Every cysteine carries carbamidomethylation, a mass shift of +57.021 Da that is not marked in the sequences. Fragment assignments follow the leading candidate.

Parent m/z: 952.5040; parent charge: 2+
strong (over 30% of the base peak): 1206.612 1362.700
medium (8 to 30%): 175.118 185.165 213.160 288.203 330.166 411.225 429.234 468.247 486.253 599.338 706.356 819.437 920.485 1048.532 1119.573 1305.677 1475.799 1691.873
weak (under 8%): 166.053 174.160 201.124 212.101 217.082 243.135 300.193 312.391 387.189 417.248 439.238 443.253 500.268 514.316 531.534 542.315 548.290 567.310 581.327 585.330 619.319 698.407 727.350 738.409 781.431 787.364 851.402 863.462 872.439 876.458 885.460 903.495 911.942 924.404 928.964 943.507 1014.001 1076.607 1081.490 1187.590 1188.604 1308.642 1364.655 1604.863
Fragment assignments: y1 +R = 175.118 | y2 +I = 288.203 | y3 +E = 417.248 | y4 +M = 548.290 | y5 +A = 619.319 | y6 +S = 706.356 | y7 +L = 819.437 | y8 +T = 920.485 | y9 +Q = 1048.532 | y10 +A = 1119.573 | y11 +S = 1206.612 | y12 +V = 1305.677 | y13 +G = 1362.700 | y14 +L = 1475.799 | y14 2+ = 738.409 | y15 +E = 1604.863 | y16 +S = 1691.873 | b2 +VL = 213.160 | b3 +S = 300.193 | b4 +E = 429.234 | b5 +L = 542.315 | b6 +G = 599.338 | b7 +V = 698.407 | y11-H2O = 1188.604 | b4-H2O = 411.225 | b6-H2O = 581.327 | a2 = 185.165 | precursor-H2O 2+ = 943.507 | int. LS = 201.124 | int. SE = 217.082 | int. EL = 243.135 | int. LSE = 330.166 | int. SELG = 387.189 | int. LSEL = 443.253
Assignment: VLSELGVSAQTLSAMEIR
Confidence in the match: very strong
PTMs: none; Calculated mass: 1903.0085 Da; Precursor error: -7.9 ppm; Share of listed intensity explained: 77%; From protein: Isoleucine--tRNA ligase, mitochondrial (Iars2, A0A8C2MXZ6); Residues: 164-181; Measured neutral mass: 1902.993 Da; Order not shown by the fragments: V1-L2

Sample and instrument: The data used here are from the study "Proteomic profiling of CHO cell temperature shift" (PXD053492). The sample is from Cricetulus griseus. Conditions of this sample: strain: CHO-K1 (monoclonal antibody producing); material: cells; medium: SFM-II; treatment: 37 °C (no shift). Digestion enzyme: trypsin. MS/MS on Orbitrap Eclipse, fragmentation by HCD.